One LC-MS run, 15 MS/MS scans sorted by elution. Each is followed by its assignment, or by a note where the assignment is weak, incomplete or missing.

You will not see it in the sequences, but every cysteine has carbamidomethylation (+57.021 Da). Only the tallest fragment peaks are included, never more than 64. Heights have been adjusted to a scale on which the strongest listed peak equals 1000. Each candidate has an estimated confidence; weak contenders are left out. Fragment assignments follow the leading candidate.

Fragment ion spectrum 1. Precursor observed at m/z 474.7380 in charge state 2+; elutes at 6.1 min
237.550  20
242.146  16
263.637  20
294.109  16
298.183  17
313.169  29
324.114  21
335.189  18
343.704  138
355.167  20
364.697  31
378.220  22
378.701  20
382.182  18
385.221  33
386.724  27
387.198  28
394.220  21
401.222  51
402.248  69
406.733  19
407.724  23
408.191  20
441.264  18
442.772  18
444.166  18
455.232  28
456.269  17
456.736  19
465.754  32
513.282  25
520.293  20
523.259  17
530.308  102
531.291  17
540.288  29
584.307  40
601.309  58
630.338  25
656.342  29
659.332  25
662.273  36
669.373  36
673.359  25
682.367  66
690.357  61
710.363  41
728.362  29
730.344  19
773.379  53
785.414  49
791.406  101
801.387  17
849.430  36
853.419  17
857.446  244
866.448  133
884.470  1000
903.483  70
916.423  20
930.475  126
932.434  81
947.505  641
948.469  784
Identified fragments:
- y3 +NIR, 402.248
- y4 +Q, 530.308
- y5²⁺ +R, 343.704
- y6²⁺ +D, 401.222
- y3-NH3, 385.221
- y4-NH3, 513.282
- y5-NH3, 669.373
- y5-NH3²⁺, 335.189
- b6-CH4SO, 710.363
- parent, 948.469
Suggested sequence: M[Oxidation]DRQNIR
Assignment confidence: probable, 90%
Chemical formula: C36H65N15O13S | Calculated mass: 947.4607 Da | Species: Caulobacter vibrioides | Measured neutral mass: 947.461 Da

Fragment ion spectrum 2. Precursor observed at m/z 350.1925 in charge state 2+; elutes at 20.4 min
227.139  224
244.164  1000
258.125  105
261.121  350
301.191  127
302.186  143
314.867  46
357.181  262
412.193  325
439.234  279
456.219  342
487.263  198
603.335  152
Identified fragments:
- y2 +PK, 244.164
- y3 +G, 301.191
- b5, 456.219
- y2-NH3, 227.139
Suggested sequence: QQAAGPK
Assignment confidence: probable, 90%
Chemical formula: C29H50N10O10 | Calculated mass: 698.3711 Da | Species: Caulobacter vibrioides | Measured neutral mass: 698.370 Da

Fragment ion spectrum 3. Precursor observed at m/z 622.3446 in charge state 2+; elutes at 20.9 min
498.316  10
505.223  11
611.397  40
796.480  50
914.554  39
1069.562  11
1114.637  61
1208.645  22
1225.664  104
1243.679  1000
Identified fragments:
- y8, 914.554
- y10 +AE, 1114.637
- b10, 1069.562
- y4-NH3, 498.316
- y5-NH3, 611.397
- y7-NH3, 796.480
- parent, 1243.679
Suggested sequence: EAETGQLALRR
Assignment confidence: probable, 90%
Chemical formula: C51H90N18O18 | Calculated mass: 1242.6680 Da | Species: Caulobacter vibrioides | Measured neutral mass: 1242.675 Da

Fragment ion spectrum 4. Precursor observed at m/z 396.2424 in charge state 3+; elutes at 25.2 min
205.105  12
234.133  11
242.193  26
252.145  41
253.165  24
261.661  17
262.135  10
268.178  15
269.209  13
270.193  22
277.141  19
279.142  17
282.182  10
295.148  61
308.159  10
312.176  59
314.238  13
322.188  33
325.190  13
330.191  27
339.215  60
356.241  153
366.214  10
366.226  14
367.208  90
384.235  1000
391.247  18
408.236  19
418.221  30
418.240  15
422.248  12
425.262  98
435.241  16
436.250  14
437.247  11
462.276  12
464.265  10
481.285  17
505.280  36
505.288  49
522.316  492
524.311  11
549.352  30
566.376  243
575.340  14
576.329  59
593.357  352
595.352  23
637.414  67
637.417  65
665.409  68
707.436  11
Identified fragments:
- y2 +HR, 312.176
- y3 +I, 425.262
- y4 +P, 522.316
- y4²⁺, 261.661
- y5 +A, 593.357
- b2 +RI, 270.193
- b3 +N, 384.235
- b4 +P, 481.285
- b6 +LA, 665.409
- y2-NH3, 295.148
- y3-NH3, 408.236
- y4-NH3, 505.288
- y5-NH3, 576.329
- b2-NH3, 253.165
- b3-H2O, 366.226
- b3-NH3, 367.208
- b4-NH3, 464.265
- a2, 242.193
- a3, 356.241
- a6, 637.414
- int. PLA, 282.182
- int. INP, 325.190
Suggested sequence: RINPLAPIHR
Assignment confidence: secure, 99%
Chemical formula: C53H91N19O12 | Calculated mass: 1185.7095 Da | Species: Caulobacter vibrioides | Measured neutral mass: 1185.705 Da

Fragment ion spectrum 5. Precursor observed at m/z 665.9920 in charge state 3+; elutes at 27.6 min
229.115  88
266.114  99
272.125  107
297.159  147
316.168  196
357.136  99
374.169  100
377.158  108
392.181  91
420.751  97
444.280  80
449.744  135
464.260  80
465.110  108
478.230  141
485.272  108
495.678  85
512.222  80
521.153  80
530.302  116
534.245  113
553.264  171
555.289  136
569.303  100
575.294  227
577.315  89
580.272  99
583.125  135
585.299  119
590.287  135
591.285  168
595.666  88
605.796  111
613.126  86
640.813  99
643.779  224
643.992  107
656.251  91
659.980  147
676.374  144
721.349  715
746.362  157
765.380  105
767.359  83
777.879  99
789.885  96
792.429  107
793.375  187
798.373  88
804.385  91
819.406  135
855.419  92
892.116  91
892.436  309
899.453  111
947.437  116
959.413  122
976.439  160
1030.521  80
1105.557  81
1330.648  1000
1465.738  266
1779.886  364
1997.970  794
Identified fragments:
- y4, 590.287
- y6 +DV, 804.385
- y8 +DG, 976.439
- y12, 1465.738
- y15 +GKE, 1779.886
- b7, 793.375
- b8 +V, 892.436
- y8-NH3, 959.413
- a7, 765.380
- parent-H2O³⁺, 659.980
Suggested sequence: SEGKEYVVKDGDVMHFR
Assignment confidence: probable, 90%
Chemical formula: C87H134N24O28S | Calculated mass: 1994.9520 Da | Species: Caulobacter vibrioides | Measured neutral mass: 1994.954 Da

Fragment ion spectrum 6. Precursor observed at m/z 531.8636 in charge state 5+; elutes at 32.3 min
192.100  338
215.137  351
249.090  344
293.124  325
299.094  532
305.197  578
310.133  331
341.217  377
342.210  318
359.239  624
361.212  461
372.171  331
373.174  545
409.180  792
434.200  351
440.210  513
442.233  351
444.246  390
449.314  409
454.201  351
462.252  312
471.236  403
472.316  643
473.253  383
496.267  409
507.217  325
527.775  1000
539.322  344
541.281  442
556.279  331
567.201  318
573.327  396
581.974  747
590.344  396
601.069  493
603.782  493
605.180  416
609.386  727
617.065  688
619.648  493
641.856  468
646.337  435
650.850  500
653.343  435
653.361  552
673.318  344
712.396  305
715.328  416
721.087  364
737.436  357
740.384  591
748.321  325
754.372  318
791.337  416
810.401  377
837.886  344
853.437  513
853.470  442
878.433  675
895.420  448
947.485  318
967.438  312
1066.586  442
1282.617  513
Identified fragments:
- y3 +IAR, 359.239
- y4 +L, 472.316
- y5 +H, 609.386
- y5²⁺, 305.197
- y6 +Q, 737.436
- y9 +TEV, 1066.586
- y11²⁺ +HP, 650.850
- y3-NH3, 342.210
- y10-H2O²⁺, 573.327
- y11-H2O²⁺, 641.856
- b7-H2O, 748.321
Suggested sequence: EEGDVHVWSSTQHPTEVQHLIAR
Assignment confidence: probable, 90%
Chemical formula: C115H175N35O38 | Calculated mass: 2654.2837 Da | Species: Caulobacter vibrioides | Measured neutral mass: 2654.282 Da

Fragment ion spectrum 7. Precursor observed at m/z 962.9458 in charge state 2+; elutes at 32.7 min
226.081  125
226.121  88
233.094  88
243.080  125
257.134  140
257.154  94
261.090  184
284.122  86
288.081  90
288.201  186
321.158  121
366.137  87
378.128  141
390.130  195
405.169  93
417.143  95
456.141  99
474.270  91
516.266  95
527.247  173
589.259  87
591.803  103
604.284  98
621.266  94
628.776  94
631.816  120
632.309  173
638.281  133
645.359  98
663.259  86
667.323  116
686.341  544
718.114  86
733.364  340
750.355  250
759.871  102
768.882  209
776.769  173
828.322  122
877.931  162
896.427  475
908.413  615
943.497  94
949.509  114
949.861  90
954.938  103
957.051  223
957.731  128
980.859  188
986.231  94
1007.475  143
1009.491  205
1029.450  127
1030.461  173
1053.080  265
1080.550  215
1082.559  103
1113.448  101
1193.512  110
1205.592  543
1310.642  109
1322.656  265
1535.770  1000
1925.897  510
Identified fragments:
- y7, 733.364
- y8 +Y, 896.427
- y10 +AL, 1080.550
- b2 +EM, 261.090
- b3 +E, 390.130
- b9, 1029.450
- y14-NH3²⁺, 759.871
- b2-H2O, 243.080
- a2, 233.094
- int. PETQA, 527.247
Suggested sequence: EMEPETQALYAGACVQK
Assignment confidence: probable, 90%
Chemical formula: C81H129N21O29S2 | Calculated mass: 1923.8706 Da | Species: Caulobacter vibrioides | Measured neutral mass: 1923.877 Da

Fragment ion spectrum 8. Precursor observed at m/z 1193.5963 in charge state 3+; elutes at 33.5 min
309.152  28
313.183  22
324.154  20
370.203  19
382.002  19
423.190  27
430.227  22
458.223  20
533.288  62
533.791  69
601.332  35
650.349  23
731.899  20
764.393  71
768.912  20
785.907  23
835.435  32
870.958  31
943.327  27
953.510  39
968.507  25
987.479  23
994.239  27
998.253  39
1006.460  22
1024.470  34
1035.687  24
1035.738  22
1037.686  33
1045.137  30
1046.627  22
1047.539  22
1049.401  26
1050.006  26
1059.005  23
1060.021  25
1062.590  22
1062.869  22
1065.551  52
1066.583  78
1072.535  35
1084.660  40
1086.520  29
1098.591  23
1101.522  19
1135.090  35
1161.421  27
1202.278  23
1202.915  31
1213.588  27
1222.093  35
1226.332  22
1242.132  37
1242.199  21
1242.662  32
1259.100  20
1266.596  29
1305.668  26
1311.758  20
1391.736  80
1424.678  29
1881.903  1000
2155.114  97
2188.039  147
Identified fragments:
- y6, 601.332
- y10, 968.507
- y11 +P, 1065.551
- y11²⁺, 533.288
- y15, 1391.736
- y16²⁺ +A, 731.899
- y23, 2155.114
- y28²⁺, 1305.668
- b4, 458.223
- b13, 1266.596
- b15 +SA, 1424.678
- b23, 2188.039
- y11-H2O, 1047.539
- a4, 430.227
- int. PPE, 324.154
- y11²⁺ iso1, 533.791
Suggested sequence: SQELPAGSAQEPASAPPELQGAAPASAPPAAQPAQSAK
Assignment confidence: uncertain, 60%
Other contenders: something unlisted, uncertain, 40%
Measured neutral mass: 3577.767 Da

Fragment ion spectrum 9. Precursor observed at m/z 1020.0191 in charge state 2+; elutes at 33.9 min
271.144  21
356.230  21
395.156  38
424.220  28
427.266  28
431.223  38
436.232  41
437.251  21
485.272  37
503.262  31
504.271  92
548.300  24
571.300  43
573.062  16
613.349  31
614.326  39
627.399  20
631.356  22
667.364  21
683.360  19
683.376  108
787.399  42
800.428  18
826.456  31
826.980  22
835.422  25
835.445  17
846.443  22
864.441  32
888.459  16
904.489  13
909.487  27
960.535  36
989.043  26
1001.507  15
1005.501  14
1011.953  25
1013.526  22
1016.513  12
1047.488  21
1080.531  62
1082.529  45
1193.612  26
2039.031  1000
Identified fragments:
- y4, 503.262
- y5 +K, 631.356
- y7 +GM[Oxidation], 835.422
- y10 +GTS, 1080.531
- y11 +L, 1193.612
- b8, 683.376
- b9 +Y, 846.443
- y5-NH3, 614.326
- y9-H2O, 1005.501
- b6-H2O, 437.251
- parent, 2039.031
Suggested sequence: AAGIAAEVYLGTSGM[Oxidation]KPQMK
Assignment confidence: probable, 90%
Chemical formula: C88H147N23O28S2 | Calculated mass: 2038.0227 Da | Species: Caulobacter vibrioides | Measured neutral mass: 2038.024 Da

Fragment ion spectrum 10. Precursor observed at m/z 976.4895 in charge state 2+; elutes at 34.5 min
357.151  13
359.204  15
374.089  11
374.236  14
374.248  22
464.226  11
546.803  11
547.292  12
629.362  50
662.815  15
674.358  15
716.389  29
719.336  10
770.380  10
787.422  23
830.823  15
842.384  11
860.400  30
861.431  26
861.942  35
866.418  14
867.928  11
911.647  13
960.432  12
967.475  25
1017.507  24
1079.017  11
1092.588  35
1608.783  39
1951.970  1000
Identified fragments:
- y4, 374.236
- y7 +PAS, 629.362
- y8 +S, 716.389
- y9 +A, 787.422
- y12 +PAH, 1092.588
- y12²⁺, 546.803
- y17, 1608.783
- y18²⁺ +I, 861.431
- b8, 860.400
- b8-H2O, 842.384
- parent-H2O²⁺, 967.475
- parent, 1951.970
Suggested sequence: VMIGGEWSPAHASPASIGGK
Assignment confidence: probable, 90%
Chemical formula: C86H134N24O26S | Calculated mass: 1950.9622 Da | Species: Caulobacter vibrioides | Measured neutral mass: 1950.964 Da

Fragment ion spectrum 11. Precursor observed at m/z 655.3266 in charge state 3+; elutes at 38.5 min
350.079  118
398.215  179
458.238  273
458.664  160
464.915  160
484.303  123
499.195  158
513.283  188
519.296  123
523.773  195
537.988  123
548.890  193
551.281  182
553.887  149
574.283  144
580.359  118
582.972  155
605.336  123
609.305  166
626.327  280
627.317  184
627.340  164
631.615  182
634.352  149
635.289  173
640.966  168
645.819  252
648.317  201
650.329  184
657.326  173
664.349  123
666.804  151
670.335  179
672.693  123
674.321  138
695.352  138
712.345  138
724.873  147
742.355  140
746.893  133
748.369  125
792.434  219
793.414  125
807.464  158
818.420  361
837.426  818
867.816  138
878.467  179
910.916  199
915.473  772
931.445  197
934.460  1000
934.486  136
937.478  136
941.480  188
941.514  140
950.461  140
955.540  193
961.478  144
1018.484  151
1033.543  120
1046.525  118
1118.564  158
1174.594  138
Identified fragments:
- y5, 648.317
- y7 +AV, 818.420
- y8 +P, 915.473
- y8²⁺, 458.238
- b3 +HIF, 398.215
- b5 +LD, 626.327
- b7 +PN, 837.426
- b8 +P, 934.486
- b11²⁺ +DPA, 609.305
- b12-NH3²⁺, 650.329
Suggested sequence: HIFLDPNPDPAVSWAER
Assignment confidence: secure, 99%
Chemical formula: C90H130N24O26 | Calculated mass: 1962.9588 Da | Species: Caulobacter vibrioides | Measured neutral mass: 1962.958 Da

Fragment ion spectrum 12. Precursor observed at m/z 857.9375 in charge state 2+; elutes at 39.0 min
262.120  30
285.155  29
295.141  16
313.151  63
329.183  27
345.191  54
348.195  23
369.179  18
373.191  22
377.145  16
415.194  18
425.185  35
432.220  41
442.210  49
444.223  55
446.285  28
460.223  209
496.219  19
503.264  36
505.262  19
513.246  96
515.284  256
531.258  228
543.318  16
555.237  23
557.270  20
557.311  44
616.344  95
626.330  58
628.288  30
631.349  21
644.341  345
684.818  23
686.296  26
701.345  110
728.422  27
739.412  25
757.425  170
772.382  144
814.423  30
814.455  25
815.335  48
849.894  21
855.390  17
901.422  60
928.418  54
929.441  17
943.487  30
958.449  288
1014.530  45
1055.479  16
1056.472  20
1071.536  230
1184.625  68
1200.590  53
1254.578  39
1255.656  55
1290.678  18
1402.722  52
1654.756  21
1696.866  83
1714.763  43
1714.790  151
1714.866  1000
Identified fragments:
- y5, 515.284
- y7 +GE, 701.345
- y8 +A, 772.382
- y9 +E, 901.422
- y10 +G, 958.449
- y12 +IL, 1184.625
- y13 +A, 1255.656
- y14 +F, 1402.722
- y17²⁺ +PGA, 814.423
- b4, 313.151
- b5 +F, 460.223
- b6 +A, 531.258
- b7 +I, 644.341
- b8 +L, 757.425
- b9 +G, 814.455
- b10 +E, 943.487
- b11 +A, 1014.530
- b12 +G, 1071.536
- b13 +E, 1200.590
- y3-H2O, 329.183
- b4-H2O, 295.141
- b5-H2O, 442.210
- b6-H2O, 513.246
- b7-H2O, 626.330
- b8-H2O, 739.412
- a4, 285.155
- a6, 503.264
- a7, 616.344
- parent, 1714.866
- int. PAEA, 369.179
- int. PGAFA, 444.223
- int. PGAFAI, 557.311
Suggested sequence: SPGAFAILGEAGEPAEAK
Assignment confidence: secure, 99%
Chemical formula: C76H119N19O26 | Calculated mass: 1713.8574 Da | Species: Caulobacter vibrioides | Measured neutral mass: 1713.860 Da

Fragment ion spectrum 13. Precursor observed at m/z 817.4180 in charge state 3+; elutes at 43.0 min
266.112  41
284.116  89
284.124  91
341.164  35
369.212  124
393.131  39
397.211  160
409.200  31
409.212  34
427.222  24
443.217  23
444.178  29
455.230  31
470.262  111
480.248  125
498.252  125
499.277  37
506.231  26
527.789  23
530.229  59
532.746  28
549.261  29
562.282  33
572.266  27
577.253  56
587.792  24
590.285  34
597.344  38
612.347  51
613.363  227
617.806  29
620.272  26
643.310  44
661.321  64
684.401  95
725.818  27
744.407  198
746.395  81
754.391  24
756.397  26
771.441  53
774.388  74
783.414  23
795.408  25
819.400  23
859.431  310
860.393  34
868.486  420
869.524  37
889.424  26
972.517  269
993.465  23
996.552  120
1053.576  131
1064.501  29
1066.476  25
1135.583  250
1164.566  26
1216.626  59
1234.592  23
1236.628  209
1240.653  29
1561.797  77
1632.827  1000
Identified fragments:
- y5, 613.363
- y6 +A, 684.401
- y7 +S, 771.441
- y8 +P, 868.486
- y9²⁺ +A, 470.262
- y10 +G, 996.552
- y11 +G, 1053.576
- y12 +Y, 1216.626
- b5, 577.253
- b9, 993.465
- b10 +A, 1064.501
- b12 +VA, 1234.592
- a5, 549.261
Suggested sequence: ANYDLSSIEAVAYGGAPSAPELVR
Assignment confidence: probable, 90%
Chemical formula: C108H168N28O37 | Calculated mass: 2449.2125 Da | Species: Caulobacter vibrioides | Measured neutral mass: 2449.232 Da
Probably mixed in: APDITYIDMPEVLR (2+), giving b3 284.124, b5 498.252, b6 661.321, y6 744.407, y7 859.431, b8 889.424, y8 972.517, y9 1135.583, y10 1236.628, y13 1561.797

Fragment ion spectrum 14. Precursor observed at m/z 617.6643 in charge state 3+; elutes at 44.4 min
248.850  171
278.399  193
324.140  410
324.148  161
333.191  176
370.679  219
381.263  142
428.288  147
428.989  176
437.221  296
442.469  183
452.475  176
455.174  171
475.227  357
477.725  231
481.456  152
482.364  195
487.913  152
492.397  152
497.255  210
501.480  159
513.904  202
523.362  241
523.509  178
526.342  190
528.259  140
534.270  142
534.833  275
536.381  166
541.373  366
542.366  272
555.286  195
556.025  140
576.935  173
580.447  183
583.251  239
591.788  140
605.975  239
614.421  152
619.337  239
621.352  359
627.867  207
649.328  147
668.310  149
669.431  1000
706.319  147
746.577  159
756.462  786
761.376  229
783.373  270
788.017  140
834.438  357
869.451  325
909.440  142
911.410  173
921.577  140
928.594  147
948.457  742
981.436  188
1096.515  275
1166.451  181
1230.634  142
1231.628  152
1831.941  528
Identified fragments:
- y4, 428.288
- y5 +L, 541.373
- y6 +Q, 669.431
- y7 +S, 756.462
- y11, 1230.634
- y15²⁺, 869.451
- b5, 621.352
- b8 +PDD, 948.457
- b10²⁺ +FS, 591.788
- y11 iso1, 1231.628
Suggested sequence: LAWHLPDDFSQLPLAK
Assignment confidence: probable, 90%
Chemical formula: C88H131N21O23 | Calculated mass: 1849.9727 Da | Species: Caulobacter vibrioides | Measured neutral mass: 1849.971 Da

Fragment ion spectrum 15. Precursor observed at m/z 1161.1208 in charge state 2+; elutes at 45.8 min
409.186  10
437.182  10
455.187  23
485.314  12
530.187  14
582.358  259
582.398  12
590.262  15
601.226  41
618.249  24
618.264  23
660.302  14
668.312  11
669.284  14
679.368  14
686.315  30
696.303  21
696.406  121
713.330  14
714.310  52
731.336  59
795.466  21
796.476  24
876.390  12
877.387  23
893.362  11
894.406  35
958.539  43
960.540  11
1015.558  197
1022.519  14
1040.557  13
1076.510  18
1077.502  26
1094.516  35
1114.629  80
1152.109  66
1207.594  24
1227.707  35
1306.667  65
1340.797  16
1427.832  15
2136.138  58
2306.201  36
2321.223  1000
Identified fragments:
- y5, 485.314
- y6 +P, 582.358
- y7 +N, 696.406
- y8 +V, 795.466
- y9 +Y, 958.539
- y10 +G, 1015.558
- y11 +V, 1114.629
- y12 +L, 1227.707
- y13 +L, 1340.797
- y14 +S, 1427.832
- y20, 2136.138
- b5, 455.187
- b6 +Y, 618.249
- b7 +I, 731.336
- b8 +Y, 894.406
- b10 +SL, 1094.516
- b11 +L, 1207.594
- b12 +V, 1306.667
- y7-NH3, 679.368
- b5-H2O, 437.182
- b6-NH3, 601.226
- b7-H2O, 713.330
- b7-NH3, 714.310
- b8-H2O, 876.390
- b8-NH3, 877.387
- b10-H2O, 1076.510
- b10-NH3, 1077.502
- a6, 590.262
- parent-H2O²⁺, 1152.109
- parent, 2321.223
Suggested sequence: ANGPDYIYSLLVGYVNPPAGLK
Assignment confidence: secure, 99%
Chemical formula: C109H165N25O31 | Calculated mass: 2320.2103 Da | Species: Caulobacter vibrioides | Measured neutral mass: 2320.227 Da

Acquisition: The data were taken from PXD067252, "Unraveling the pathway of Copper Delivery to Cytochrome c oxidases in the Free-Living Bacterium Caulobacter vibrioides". This sample is of Caulobacter vibrioides NA1000 origin. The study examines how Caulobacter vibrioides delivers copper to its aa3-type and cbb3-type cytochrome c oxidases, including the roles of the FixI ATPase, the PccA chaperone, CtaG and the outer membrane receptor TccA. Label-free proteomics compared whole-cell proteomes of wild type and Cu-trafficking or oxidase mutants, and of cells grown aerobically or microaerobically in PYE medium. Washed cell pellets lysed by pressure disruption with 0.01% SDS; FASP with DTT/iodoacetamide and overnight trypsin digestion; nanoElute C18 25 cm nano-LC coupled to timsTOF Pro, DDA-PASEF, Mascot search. Recorded for this sample: strain: NA1000; material: whole cells. The proteins were cleaved with trypsin. Source instrument: timsTOF Pro.